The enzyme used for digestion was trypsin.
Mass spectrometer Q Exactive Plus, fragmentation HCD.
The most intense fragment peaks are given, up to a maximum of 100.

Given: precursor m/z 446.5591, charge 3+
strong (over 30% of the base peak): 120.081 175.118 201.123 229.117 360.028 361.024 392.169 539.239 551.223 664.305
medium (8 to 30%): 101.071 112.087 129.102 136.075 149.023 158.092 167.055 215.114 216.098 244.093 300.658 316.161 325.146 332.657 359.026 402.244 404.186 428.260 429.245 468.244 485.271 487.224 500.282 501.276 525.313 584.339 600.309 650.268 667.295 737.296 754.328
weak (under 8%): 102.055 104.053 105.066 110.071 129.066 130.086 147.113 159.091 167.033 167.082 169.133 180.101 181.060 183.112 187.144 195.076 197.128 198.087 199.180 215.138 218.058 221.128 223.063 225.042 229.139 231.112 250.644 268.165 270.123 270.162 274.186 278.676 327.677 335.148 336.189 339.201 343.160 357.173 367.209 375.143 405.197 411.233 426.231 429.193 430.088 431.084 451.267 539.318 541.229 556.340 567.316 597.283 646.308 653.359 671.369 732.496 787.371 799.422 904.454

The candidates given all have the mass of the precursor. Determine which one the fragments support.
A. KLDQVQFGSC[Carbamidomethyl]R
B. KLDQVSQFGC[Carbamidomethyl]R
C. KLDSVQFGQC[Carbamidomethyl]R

(B)

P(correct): 0.99
What each peak is: 101.071 = imm Q; 112.087 = imm R-NH3; 120.081 = imm F; 158.092 = y(1)-NH3; 175.118 = y(1); 270.123 = y(4)^2+; 327.677 = b(6)-NH3^2+; 335.148 = y(2); 336.189 = b(6)^2+; 339.201 = b(3)-H2O; 343.160 = int DQV; 357.173 = int LDQ; 375.143 = y(3)-NH3; 392.169 = y(3); 468.244 = b(4)-NH3; 485.271 = b(4); 539.239 = y(4); 556.340 = a(5); 567.316 = b(5)-NH3; 584.339 = b(5); 650.268 = y(5)-NH3; 653.359 = b(6)-H2O; 667.295 = y(5); 671.369 = b(6); 737.296 = y(6)-NH3; 754.328 = y(6); 799.422 = b(7)